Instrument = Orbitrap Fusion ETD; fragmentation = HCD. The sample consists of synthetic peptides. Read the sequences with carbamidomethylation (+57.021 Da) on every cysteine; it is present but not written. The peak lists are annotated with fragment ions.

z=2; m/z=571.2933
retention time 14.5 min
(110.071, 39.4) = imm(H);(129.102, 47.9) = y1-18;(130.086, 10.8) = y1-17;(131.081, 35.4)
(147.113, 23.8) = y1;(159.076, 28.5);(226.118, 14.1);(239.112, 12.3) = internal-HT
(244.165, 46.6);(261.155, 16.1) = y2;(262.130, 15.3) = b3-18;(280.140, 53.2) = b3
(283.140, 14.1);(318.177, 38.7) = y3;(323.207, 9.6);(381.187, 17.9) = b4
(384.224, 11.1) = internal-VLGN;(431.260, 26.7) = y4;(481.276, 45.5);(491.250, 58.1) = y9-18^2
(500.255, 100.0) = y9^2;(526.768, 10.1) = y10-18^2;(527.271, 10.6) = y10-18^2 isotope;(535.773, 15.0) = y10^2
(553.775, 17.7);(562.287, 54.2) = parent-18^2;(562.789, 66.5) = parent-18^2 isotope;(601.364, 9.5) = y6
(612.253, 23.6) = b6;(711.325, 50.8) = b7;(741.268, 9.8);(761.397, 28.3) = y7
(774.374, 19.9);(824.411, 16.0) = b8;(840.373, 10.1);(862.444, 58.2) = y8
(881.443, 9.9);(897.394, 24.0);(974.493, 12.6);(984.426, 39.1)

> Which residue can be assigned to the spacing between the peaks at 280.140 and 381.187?
It works out to 101.047, which fits threonine (T) (residue mass 101.048).

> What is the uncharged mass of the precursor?
Applying (m/z − 1.00728) × 2 yields 1140.572 Da.

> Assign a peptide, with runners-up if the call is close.
AAHTCAVLGNK
Reliability: 99%
Other contenders: nothing close

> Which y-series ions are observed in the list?
y1, y2, y3, y4, y6, y7, y8, y9 and y10.

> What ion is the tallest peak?
The signal at m/z 500.255 corresponds to y9^2, namely the last 9 residues (HTCAVLGNK), charge 2+.

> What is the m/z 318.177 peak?
m/z 318.177 is labelled y3, which refers to the last 3 residues (GNK), charge 1+.